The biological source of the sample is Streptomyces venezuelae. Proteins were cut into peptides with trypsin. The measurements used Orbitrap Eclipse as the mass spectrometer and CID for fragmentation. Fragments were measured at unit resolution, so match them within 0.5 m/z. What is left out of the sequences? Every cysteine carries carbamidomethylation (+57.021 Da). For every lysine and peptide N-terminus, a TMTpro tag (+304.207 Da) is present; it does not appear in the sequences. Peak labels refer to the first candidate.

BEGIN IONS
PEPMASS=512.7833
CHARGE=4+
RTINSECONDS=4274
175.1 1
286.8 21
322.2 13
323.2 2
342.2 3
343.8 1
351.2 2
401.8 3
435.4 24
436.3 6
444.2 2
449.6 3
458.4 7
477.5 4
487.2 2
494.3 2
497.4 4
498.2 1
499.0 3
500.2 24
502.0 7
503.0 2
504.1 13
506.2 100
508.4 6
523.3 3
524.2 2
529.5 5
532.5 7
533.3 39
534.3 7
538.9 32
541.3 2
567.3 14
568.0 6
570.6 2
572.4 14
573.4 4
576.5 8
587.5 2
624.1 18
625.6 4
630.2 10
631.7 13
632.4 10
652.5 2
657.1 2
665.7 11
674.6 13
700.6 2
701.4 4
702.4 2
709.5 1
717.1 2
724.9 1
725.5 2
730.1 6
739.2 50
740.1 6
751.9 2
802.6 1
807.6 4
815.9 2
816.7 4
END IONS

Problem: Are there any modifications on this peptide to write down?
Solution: No, there is none to report.

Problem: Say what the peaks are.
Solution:
y2 +FR	322.2
y3 +L	435.4
y4 +H	572.4
y4²⁺	286.8
y6²⁺ +TE	401.8
y7²⁺ +L	458.4
y12³⁺	506.2
y13²⁺ +D	815.9
b2 +LD	533.3
b3 +V	632.4
b7²⁺	567.3
b8²⁺ +L	624.1
b9²⁺ +T	674.6
b10²⁺ +E	739.2
b11³⁺ +H	538.9
y10²⁺ or b9-H2O²⁺	665.7
y3 iso1	436.3
b2 iso1	534.3
y4 iso1	573.4

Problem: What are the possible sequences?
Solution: LDVSREELTEHLFR (near certain)

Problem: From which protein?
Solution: Trigger factor (tig, A0A5P2AVH4), residues 367 to 380.

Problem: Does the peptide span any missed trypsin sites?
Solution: The sequence shows 1: after R5.

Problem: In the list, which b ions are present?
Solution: b2, b3, b7, b8, b9, b10 and b11.